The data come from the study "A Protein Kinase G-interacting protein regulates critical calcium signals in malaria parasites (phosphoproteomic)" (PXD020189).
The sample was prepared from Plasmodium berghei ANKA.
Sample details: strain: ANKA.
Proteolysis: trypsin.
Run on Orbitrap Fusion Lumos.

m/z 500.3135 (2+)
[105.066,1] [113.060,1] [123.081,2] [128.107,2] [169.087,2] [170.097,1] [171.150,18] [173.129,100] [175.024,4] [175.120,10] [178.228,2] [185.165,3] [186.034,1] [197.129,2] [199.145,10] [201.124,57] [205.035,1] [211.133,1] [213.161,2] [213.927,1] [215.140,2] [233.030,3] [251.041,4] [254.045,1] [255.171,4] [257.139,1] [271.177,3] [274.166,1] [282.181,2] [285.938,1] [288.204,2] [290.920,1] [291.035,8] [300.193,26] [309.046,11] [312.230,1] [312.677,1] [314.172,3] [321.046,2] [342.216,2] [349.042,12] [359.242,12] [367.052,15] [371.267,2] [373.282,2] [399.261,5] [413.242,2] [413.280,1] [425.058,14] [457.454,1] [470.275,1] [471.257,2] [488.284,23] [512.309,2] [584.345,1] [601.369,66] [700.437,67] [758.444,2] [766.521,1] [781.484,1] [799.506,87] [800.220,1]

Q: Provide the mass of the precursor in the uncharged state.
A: 998.612 Da. Working: subtract the proton mass 1.00728 from the m/z, then multiply by 2.

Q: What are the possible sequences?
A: SIVVLEALR (secure)

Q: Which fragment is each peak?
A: VV-CO internal at 171.150, a(2) at 173.129, y(1) at 175.120, IV-CO internal at 185.165, VV internal at 199.145, b(2) at 201.124, IV internal at 213.161, y(2)-NH3 at 271.177, b(3)-H2O at 282.181, y(2) at 288.204, b(3) at 300.193, IVV internal at 312.230, LEA internal at 314.172, y(3)-NH3 at 342.216, y(3) at 359.242, a(4) at 371.267, b(4) at 399.261, VLEA internal at 413.242, y(4)-H2O at 470.275, y(4)-NH3 at 471.257, y(4) at 488.284, y(5)-NH3 at 584.345, y(5) at 601.369, y(6) at 700.437, y(7) at 799.506

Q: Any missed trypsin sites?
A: No.

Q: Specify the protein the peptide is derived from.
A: Glideosome-associated connector (PBANKA_1137800, A0A509APX7), residues 2265 to 2273.